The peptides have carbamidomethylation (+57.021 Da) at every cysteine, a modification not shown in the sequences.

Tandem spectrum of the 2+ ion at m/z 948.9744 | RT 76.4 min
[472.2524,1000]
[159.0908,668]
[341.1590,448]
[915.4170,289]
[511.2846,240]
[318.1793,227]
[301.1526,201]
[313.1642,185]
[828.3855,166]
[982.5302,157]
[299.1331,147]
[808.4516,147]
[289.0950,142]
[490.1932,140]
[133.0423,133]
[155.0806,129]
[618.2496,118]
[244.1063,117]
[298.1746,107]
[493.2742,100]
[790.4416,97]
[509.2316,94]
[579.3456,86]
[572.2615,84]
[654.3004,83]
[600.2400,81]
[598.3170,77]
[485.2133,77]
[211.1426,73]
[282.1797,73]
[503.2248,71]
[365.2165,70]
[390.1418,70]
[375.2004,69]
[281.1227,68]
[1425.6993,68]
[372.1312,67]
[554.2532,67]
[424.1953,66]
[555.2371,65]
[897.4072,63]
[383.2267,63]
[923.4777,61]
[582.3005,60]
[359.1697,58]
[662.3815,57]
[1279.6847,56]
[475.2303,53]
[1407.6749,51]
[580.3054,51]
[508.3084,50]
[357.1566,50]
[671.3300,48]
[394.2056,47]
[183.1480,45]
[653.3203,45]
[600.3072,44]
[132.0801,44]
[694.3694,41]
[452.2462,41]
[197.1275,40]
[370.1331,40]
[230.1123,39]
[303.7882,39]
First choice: GACTLDPLSPLATQPGWI
Assignment confidence: 99%
Next best: none in contention
Elemental formula: C85H133N21O26S
Theoretical neutral mass: 1895.9451 Da
Intensity explained: 70%
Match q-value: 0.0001
Protein: Uncharacterized protein LOC116306272 (LOC116306272, A0A6P8IXM4)
Position in protein: 57-74
Precursor neutral mass: 1895.934 Da
Specificity: one end was not made by the enzyme
Peak assignments: 133.04: immonium C(cam), 155.08: int(PG), 159.09: immonium W, 183.15: int(PL-CO), 211.14: int(PL), 230.11: int(TQ), 244.11: int(GW), 282.18: int(PLA), 289.10: b3, 298.17: int(PLS), 318.18: y2, 341.16: int(PGW), 372.13: b4-H2O, 375.20: y3, 383.23: int(PLAT), 390.14: b4, 472.25: y4, 475.23: a5, 485.21: b5-H2O, 490.19: int(CTLD), 503.22: b5, 508.31: int(PLSPL), 511.28: int(PLATQ), 579.35: int(PLSPLA), 600.24: b6-H2O, 600.31: y5, 618.25: b6, 828.39: b8, 897.41: b9-H2O, 915.42: b9, 982.53: y9, 1279.68: y12, 1407.67: b14-H2O, 1425.70: b14

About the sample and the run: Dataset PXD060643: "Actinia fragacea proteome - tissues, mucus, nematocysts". Species sampled: Actinia fragacea. Sample conditions: extract: SDT buffer protein extract, trypsin digest. The digestion used trypsin. Note that the data were acquired on Q Exactive HF with HCD fragmentation.